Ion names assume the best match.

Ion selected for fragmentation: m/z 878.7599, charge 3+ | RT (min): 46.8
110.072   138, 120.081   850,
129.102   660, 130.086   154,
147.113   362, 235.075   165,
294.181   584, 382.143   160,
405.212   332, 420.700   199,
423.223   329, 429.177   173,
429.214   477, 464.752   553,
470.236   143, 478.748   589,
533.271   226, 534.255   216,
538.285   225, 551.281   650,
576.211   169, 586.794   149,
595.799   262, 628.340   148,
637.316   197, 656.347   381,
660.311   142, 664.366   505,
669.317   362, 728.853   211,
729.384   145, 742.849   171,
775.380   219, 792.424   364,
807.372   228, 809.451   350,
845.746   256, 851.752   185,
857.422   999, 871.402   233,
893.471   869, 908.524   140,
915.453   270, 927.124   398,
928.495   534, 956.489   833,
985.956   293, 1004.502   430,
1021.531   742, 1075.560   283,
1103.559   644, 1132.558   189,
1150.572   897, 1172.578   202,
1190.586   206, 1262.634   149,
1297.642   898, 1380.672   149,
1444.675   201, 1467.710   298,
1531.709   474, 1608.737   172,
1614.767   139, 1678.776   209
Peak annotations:
- 147.11: y(1) +K
- 294.18: y(2) +F
- 423.22: y(3) +E
- 551.28: y(4) +Q
- 664.37: y(5) +I
- 792.42: y(6) +Q
- 893.47: y(7) +T
- 1021.53: y(8) +Q
- 1150.57: y(9) +E
- 1297.64: y(10) +F
- 1444.68: y(11) +M[+15.9949]
- 1531.71: y(12) +S
- 1678.78: y(13) +F
- 656.35: b(7)
- 857.42: b(9) +SN
- 429.21: b(9)²⁺
- 956.49: b(10) +V
- 478.75: b(10)²⁺
- 1103.56: b(11) +F
- 1190.59: b(12) +S
- 595.80: b(12)²⁺
- 669.32: b(13)²⁺ +M[+15.9949]
- 742.85: b(14)²⁺ +F
- 807.37: b(15)²⁺ +E
- 871.40: b(16)²⁺ +Q
- 985.96: b(18)²⁺ +TQ
- 129.10: y(1)-H2O
- 130.09: y(1)-NH3
- 405.21: y(3)-H2O
- 533.27: y(4)-H2O
- 534.26: y(4)-NH3
- 1004.50: y(8)-NH3
- 1132.56: y(9)-H2O
- 1380.67: y(11)-CH4SO
- 1467.71: y(12)-CH4SO
- 420.70: b(9)-NH3²⁺
- 470.24: b(10)-NH3²⁺
- 1172.58: b(12)-H2O
- 586.79: b(12)-H2O²⁺
- 660.31: b(13)-H2O²⁺
- 928.50: a(10)
- 1075.56: a(11)
- 235.08: internal-SM[+15.9949]
- 382.14: internal-FSM[+15.9949]
- 120.08: immonium F
Sequence: KRAGGAN[+0.9840]SNVFSM[+15.9949]FEQTQIQEFK, probability 90%
Mods: deamidation on N7 and oxidation on M13
Theoretical neutral mass: 2633.2544 Da
Mass error: +1.3 ppm
Matched intensity: 81%
Bond coverage: 15 of 22
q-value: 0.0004
From protein: Myosin regulatory light chain 2, ventricular/cardiac muscle isoform (MYL2, P10916)
Residues: 8-30
Organism: Homo sapiens
Order not shown by the fragments: K1-N7, S8-N9

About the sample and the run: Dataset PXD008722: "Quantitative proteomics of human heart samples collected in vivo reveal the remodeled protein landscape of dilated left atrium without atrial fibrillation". Source species: Homo sapiens. Experimental condition: material: right atrium biopsy; clinical group: mitral valve regurgitation; fraction: 8. Proteins were subjected to digestion with trypsin. For these measurements the instrument was Q Exactive and fragmentation was done by HCD.